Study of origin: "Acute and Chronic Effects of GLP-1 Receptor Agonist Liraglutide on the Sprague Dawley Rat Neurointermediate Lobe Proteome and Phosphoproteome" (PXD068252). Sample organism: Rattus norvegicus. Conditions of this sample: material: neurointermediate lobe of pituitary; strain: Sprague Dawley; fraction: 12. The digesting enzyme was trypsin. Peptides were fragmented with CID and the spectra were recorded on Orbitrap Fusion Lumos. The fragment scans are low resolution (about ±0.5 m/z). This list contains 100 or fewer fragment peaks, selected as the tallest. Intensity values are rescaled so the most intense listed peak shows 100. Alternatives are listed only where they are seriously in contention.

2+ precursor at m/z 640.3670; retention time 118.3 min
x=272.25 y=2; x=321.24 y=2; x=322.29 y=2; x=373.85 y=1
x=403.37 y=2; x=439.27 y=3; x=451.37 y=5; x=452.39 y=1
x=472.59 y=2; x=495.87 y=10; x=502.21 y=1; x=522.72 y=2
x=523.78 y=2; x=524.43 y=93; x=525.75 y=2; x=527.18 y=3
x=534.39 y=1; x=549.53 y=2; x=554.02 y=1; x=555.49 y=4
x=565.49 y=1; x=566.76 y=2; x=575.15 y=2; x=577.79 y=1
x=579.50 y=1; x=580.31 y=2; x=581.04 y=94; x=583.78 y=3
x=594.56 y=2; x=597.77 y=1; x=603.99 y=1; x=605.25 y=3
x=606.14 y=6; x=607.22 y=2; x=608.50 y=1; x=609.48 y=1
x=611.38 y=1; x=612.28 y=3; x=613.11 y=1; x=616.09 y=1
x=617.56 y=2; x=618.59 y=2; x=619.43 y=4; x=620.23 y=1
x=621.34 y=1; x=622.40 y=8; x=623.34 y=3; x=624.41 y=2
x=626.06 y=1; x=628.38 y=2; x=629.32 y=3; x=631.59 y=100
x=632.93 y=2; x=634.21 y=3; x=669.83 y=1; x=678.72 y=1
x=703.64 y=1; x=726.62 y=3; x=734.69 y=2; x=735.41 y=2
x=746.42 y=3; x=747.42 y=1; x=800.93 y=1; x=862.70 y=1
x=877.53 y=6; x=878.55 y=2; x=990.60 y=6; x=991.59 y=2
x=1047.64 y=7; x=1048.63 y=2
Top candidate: [TMTpro]-ELQAMLGLT (prob. 0.98)
Modifications: a TMTpro tag on the N-terminus
Chemical formula: C50[13C]7H99N11[15N]2O17S
Theoretical neutral mass: 1278.7178 Da
Precursor error: +1.3 ppm
Backbone bonds with an ion: 5 of 8
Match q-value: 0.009
Species: Rattus norvegicus
Precursor neutral mass: 1278.719 Da
Order not fixed by the main ion series: E1-Q3, L8-T9
Identified fragments: y3-H2O (272.25), y4 (403.37), b6^2+ (495.87), y6 (605.25), precursor-H2O^2+ (631.59), b4 (746.42), b4 iso1 (747.42), b5 (877.53), b5 iso1 (878.55), b6 (990.60), b6 iso1 (991.59), b7 (1047.64), b7 iso1 (1048.63)